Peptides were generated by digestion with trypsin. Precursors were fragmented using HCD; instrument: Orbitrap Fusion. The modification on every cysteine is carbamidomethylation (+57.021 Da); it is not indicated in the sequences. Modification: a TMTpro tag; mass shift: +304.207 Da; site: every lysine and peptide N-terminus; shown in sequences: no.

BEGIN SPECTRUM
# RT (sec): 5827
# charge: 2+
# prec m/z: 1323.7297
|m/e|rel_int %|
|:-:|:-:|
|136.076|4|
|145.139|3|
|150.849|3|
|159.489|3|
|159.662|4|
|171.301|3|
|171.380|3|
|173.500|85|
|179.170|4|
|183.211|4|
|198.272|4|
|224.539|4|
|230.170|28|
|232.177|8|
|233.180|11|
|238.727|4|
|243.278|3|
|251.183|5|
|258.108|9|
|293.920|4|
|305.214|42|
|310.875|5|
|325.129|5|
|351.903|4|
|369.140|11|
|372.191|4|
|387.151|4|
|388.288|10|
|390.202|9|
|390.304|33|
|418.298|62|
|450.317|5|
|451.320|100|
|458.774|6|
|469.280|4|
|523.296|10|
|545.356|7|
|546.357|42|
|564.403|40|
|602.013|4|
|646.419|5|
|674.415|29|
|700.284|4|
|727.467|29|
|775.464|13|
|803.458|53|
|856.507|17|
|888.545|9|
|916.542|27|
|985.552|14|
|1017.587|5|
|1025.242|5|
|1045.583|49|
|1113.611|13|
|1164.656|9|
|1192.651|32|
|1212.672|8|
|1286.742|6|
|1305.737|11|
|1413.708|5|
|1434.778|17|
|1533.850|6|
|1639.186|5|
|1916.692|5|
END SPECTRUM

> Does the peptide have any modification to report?
None.

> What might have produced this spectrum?
LQQELEFLEVQEEYIK - very strong

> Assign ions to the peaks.
136.076 immonium Y, 258.108 int QE, 305.214 cleaved tag, 369.140 int QEE-H2O, 372.191 int LEF-H2O, 387.151 int QEE, 390.202 int LEF, 390.304 a1, 418.298 b1, 451.320 y1, 546.357 b2, 564.403 y2, 646.419 a3, 674.415 b3, 727.467 y3, 775.464 a4, 803.458 b4, 856.507 y4, 888.545 a5, 916.542 b5, 985.552 y5, 1017.587 a6, 1045.583 b6, 1113.611 y6, 1164.656 a7, 1192.651 b7, 1212.672 y7, 1305.737 b8, 1434.778 b9, 1533.850 b10

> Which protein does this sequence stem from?
26S proteasome regulatory subunit 6B (Psmc4, Q63570), residues 47 to 62.

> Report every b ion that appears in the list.
b1, b2, b3, b4, b5, b6, b7, b8, b9 and b10.

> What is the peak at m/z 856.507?
The annotation at m/z 856.507 is y4, which stands for the last 4 residues (EYIK), charge 1+.

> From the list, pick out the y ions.
y1, y2, y3, y4, y5, y6 and y7.